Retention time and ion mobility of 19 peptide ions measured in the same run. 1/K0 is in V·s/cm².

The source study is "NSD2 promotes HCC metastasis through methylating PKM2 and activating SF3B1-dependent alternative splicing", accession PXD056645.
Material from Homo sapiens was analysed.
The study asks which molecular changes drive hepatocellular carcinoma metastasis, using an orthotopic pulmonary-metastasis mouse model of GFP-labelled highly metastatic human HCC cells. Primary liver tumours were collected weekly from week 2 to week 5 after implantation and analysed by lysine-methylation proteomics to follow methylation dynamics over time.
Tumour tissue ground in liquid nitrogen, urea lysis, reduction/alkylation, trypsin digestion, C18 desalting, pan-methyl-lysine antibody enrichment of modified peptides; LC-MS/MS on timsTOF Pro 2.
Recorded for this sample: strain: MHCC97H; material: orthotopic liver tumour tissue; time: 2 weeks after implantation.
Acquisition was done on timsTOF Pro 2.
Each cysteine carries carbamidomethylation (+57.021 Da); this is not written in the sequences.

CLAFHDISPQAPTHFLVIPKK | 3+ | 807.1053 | 43.4 min | 0.985
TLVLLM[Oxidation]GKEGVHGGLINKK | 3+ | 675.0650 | 32.2 min | 0.978
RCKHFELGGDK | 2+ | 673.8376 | 9.1 min | 0.961
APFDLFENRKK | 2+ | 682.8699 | 30.5 min | 0.980
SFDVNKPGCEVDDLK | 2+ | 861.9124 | 26.2 min | 1.086
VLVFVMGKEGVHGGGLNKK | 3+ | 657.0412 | 28.1 min | 0.943
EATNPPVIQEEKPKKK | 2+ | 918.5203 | 9.9 min | 1.117
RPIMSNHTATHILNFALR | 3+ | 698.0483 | 34.2 min | 0.957
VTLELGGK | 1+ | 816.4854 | 24.7 min | 1.316
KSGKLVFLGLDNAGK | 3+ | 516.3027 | 31.8 min | 0.814
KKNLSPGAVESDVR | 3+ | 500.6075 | 13.3 min | 0.793
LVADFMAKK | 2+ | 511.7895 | 25.5 min | 0.845
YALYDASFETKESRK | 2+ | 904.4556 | 25.1 min | 1.157
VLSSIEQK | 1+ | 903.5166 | 13.0 min | 1.319
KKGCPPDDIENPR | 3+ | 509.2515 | 9.3 min | 0.798
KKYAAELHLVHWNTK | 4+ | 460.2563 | 22.7 min | 0.814
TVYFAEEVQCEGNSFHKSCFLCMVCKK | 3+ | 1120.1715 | 42.3 min | 1.157
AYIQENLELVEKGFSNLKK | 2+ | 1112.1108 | 48.2 min | 1.296
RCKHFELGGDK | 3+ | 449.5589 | 9.1 min | 0.765